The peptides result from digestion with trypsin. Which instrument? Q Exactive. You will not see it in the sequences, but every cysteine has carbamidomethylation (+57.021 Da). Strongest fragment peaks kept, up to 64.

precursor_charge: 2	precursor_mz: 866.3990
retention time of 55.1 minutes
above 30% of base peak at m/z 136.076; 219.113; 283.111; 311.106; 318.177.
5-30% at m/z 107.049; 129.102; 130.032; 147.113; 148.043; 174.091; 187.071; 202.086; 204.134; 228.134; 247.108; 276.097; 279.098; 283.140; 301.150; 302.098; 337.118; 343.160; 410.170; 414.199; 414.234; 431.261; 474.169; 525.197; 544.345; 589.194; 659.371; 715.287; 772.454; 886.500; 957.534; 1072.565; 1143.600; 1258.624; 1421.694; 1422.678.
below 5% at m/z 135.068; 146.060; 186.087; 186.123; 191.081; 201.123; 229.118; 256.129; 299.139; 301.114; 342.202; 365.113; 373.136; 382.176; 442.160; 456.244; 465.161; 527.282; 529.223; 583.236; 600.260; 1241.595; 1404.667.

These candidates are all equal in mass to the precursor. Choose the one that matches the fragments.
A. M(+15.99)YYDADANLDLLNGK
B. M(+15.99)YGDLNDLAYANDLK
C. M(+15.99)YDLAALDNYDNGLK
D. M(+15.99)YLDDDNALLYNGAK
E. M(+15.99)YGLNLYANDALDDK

A
Ion matches (b and y): 16 for A, 3 for B, 4 for C, 3 for D and 3 for E.

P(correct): 0.99
What each peak is: 129.102 (y1-H2O), 136.076 (immonium Y), 147.113 (y1), 186.087 (int. AN), 186.123 (y2-H2O), 187.071 (int. DA), 201.123 (int. LD-CO), 204.134 (y2), 228.134 (int. NL), 229.118 (int. LD), 247.108 (b2-CH4SO), 279.098 (int. YD), 283.111 (a2), 301.114 (int. DAN), 301.150 (y3-NH3), 302.098 (int. DAD), 311.106 (b2), 318.177 (y3), 342.202 (int. LDL), 343.160 (int. NLD), 373.136 (int. DADA), 410.170 (b3-CH4SO), 414.199 (int. DANL), 414.234 (y4-NH3), 431.261 (y4), 442.160 (int. YYD), 456.244 (int. NLDL), 465.161 (int. YDAD), 474.169 (b3), 525.197 (b4-CH4SO), 544.345 (y5), 589.194 (b4), 659.371 (y6), 772.454 (y7), 886.500 (y8), 957.534 (y9), 1072.565 (y10), 1143.600 (y11), 1241.595 (y12-NH3), 1258.624 (y12), 1404.667 (y13-NH3), 1421.694 (y13)